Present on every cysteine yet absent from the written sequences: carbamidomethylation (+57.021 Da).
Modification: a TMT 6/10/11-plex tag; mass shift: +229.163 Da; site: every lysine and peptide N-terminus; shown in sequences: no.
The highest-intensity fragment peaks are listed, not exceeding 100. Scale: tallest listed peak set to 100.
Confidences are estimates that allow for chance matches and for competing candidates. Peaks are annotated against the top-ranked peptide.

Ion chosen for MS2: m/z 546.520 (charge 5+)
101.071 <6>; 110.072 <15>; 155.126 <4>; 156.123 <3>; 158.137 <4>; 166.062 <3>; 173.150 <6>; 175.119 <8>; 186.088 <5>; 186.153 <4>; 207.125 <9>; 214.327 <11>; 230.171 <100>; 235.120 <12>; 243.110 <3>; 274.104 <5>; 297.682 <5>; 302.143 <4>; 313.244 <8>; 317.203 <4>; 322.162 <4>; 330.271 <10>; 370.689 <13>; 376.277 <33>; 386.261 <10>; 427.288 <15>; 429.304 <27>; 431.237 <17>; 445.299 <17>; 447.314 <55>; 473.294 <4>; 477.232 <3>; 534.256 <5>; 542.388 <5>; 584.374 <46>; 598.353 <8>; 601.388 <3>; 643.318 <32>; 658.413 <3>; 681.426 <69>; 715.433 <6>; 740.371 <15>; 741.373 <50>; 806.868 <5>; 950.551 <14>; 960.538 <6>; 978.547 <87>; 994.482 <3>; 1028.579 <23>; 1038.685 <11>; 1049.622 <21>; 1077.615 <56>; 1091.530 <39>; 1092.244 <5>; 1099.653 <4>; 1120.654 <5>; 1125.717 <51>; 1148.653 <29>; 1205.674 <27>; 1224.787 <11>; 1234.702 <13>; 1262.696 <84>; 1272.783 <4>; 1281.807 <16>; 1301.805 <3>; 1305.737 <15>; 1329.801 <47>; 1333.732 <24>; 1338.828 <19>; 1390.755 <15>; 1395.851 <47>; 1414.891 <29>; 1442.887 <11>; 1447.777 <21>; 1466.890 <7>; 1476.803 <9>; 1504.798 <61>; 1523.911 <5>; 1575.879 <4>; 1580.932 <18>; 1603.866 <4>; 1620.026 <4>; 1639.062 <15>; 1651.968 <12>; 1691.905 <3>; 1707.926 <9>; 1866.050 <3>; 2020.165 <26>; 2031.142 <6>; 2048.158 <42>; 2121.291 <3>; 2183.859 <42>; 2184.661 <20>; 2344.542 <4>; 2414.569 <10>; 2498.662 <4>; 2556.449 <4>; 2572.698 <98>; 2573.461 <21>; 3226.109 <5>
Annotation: 376.277 [y1], 447.314 [y2], 584.374 [y3], 681.426 [y4], 1038.685 [y5], 1125.717 [y6], 1224.787 [y7], 1281.807 [y8], 1338.828 [y9], 1395.851 [y10], 1466.890 [y11], 1523.911 [y12], 1580.932 [y13], 1651.968 [y14], 317.203 [b1], 477.232 [b2], 534.256 [b3], 978.547 [b5], 1077.615 [b6], 1148.653 [b7], 1205.674 [b8], 1262.696 [b9], 1333.732 [b10], 1390.755 [b11], 1447.777 [b12], 1504.798 [b13], 1603.866 [b14], 2048.158 [b16], 429.304 [y2-H2O], 960.538 [b5-H2O], 2031.142 [b16-NH3], 950.551 [a5], 1049.622 [a6], 1120.654 [a7], 1234.702 [a9], 1305.737 [a10], 1476.803 [a13], 1575.879 [a14], 2020.165 [a16], 186.088 [int AGG], 207.125 [int PH-CO], 235.120 [int PH], 243.110 [int GGAG], 427.288 [int SK-H2O], 445.299 [int SK], 601.388 [int GSKV], 110.072 [imm. H], 230.171 [intact tag]
Candidates:
- SCGSKVAGGAGGGVSKPHAK, 99%
Modifications: only the fixed ones
Formula: C106[13C]16H206N30[15N]4O33S
Monoisotopic mass: 2727.5625 Da
Explained intensity: 64%
Bond coverage: 18 of 19
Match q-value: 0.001
Protein match: Transcription factor SOX-4 (SOX4, Q06945)
Residues: 198-217
Taxon: Homo sapiens
Observed mass: 2727.564 Da
Residues the ladder does not order: S4-K5

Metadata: The sample originates from Homo sapiens. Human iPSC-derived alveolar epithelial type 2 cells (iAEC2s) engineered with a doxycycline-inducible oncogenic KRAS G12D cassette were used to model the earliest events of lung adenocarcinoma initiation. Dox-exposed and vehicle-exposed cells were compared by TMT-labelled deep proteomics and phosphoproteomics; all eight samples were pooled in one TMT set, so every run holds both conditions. Proteolytic enzyme: trypsin. Instrument for these spectra: Q Exactive HF-X. The software merged each recognised isotope cluster into one peak at charge 1.